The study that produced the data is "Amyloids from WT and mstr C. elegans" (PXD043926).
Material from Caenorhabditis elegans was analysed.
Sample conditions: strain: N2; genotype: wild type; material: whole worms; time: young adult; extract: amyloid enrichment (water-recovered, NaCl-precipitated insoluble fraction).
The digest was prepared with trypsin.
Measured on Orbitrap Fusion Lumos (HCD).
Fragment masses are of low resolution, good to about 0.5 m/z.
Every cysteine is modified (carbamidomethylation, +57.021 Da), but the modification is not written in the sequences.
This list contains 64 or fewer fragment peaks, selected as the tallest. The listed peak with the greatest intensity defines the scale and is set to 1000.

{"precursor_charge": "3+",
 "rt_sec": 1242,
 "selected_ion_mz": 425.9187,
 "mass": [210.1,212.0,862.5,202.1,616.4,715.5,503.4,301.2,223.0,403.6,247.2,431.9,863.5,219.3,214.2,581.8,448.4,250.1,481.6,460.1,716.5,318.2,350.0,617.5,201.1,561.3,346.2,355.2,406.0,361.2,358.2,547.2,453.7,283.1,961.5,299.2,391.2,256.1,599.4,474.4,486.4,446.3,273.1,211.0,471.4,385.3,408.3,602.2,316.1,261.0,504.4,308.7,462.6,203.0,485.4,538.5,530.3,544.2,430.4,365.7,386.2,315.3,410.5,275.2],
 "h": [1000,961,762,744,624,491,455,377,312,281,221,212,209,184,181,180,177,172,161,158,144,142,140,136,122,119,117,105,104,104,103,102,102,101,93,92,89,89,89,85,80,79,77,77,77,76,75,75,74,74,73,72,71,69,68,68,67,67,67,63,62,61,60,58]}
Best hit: ISNVFVIGKGNK, 0.99
Mods: none | Mass error: -0.3 ppm | Intensity explained: 41% | Order not shown by the fragments: G10-K12
Fragment assignments:
mz,ion
201.1,b2
301.2,y3-NH3
308.7,y6++
315.3,b3
318.2,y3
358.2,y7++
431.9,y8++
446.3,y4
481.6,y9++
486.4,y5-NH3
503.4,y5
504.4,y5 M+1
538.5,y10++
561.3,b5
581.8,y11++
599.4,y6-NH3
616.4,y6
617.5,y6 M+1
715.5,y7
716.5,y7 M+1
862.5,y8
863.5,y8 M+1
961.5,y9